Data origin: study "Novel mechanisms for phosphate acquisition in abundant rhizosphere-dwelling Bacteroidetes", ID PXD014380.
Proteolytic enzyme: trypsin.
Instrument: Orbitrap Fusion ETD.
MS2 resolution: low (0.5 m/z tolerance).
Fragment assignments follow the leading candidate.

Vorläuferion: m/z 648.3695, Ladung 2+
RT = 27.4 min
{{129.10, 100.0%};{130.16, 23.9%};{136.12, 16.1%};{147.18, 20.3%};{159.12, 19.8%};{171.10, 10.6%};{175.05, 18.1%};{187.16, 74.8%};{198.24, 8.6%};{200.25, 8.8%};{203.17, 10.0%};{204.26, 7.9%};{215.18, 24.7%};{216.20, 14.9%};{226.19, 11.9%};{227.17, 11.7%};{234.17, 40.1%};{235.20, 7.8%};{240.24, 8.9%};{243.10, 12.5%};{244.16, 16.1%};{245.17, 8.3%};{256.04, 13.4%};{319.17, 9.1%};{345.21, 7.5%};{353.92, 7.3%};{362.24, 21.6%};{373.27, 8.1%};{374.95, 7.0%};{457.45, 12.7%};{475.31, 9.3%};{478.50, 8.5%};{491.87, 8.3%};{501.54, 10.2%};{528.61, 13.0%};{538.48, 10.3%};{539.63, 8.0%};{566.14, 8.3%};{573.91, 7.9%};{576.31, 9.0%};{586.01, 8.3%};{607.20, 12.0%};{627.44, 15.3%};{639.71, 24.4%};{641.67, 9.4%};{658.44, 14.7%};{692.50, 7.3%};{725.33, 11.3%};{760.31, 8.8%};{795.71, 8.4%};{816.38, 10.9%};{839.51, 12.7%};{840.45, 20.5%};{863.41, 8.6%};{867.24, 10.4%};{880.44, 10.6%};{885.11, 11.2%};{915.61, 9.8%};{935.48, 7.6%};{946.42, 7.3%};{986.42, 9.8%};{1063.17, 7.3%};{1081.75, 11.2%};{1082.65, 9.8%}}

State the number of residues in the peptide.
Number of residues: 11.

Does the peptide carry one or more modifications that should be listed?
Negative.

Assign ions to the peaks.
147.18 y1 +K, 234.17 y2 +S, 362.24 y3 +K, 475.31 y4 +I, 725.33 y6 +SY, 839.51 y7 +N, 1081.75 y9 +NK, 215.18 b2 +TL, 658.44 b6, 129.10 y1-H2O, 345.21 y3-NH3, 187.16 a2, 457.45 b4 or y4-H2O, 136.12 immonium Y

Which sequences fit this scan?
TLNKNSYIKSK, probability 0.99

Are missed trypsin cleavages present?
The number of missed sites is 2: after K4 and K9.

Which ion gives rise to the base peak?
The peak at m/z 129.10 is y1-H2O: the last residue (K), charge 1+ after loss of water.

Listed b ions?
b2 and b6.